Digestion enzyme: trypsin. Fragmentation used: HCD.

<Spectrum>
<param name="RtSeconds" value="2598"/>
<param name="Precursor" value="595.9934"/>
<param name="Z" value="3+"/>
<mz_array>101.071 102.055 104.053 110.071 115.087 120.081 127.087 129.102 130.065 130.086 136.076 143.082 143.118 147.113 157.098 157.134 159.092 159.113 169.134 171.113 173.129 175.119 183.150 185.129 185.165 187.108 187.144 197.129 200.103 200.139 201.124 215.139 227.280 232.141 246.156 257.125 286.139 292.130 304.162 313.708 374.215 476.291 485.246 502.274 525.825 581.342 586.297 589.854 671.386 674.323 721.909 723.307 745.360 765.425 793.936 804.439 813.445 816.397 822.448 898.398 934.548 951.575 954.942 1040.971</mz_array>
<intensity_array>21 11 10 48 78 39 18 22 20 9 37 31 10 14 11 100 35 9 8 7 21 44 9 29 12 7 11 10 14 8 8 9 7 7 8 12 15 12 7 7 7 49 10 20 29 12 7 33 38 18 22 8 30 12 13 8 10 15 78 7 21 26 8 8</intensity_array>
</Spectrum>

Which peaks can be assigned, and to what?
{"y1+": 175.119, "y5++": 313.708, "y8+": 951.575, "y8++": 476.291, "y9++": 525.825, "y10++": 589.854, "y11++": 671.386, "y12++": 721.909, "y13++": 765.425, "y14++": 793.936, "y15++": 822.448, "b1+": 143.082, "b2+": 200.103, "b3+": 257.125, "y8-NH3+": 934.548, "y10-NH3++": 581.342, "y15-H2O++": 813.445, "a1+": 115.087, "internal VP-CO": 169.134, "internal VP": 197.129, "internal YQ": 292.130, "Imm-Q": 101.071, "Imm-E": 102.055, "Imm-Y": 136.076}

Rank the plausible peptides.
1. (carb)-VGGSTYQVPVEVRPVR (85%)

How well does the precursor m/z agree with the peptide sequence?
theoretical_mz=595.9917; error=+2.8 ppm.